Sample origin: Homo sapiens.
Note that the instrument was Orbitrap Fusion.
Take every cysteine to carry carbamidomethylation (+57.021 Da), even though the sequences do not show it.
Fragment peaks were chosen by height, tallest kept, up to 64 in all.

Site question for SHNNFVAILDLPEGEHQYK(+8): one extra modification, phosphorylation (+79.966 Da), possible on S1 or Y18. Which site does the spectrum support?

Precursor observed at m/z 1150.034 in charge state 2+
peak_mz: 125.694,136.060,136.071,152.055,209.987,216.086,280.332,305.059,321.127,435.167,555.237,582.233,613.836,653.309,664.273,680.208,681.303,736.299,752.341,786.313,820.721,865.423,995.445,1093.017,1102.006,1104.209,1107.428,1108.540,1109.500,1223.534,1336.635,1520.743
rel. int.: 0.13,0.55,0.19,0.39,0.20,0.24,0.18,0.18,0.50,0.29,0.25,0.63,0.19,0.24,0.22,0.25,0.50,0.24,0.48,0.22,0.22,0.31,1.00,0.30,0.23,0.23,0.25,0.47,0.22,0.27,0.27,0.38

Modification site S1, peptide S(ph)HNNFVAILDLPEGEHQYK(+8). The signal assigned to y(8) at 995.445, y(9) at 1108.540 and y(13) at 1520.743 is compatible with S1 and not with Y18.

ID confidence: firm
Peak identities: 136.071 is Imm-Y | 305.059 is b(2) | 321.127 is b(3)-H3PO4 | 435.167 is b(4)-H3PO4 | 582.233 is b(5)-H3PO4 | 680.208 is b(5) | 681.303 is b(6)-H3PO4 | 752.341 is b(7)-H3PO4 | 865.423 is b(8)-H3PO4 | 995.445 is y(8) | 1108.540 is y(9) | 1223.534 is y(10) | 1336.635 is y(11) | 1520.743 is y(13)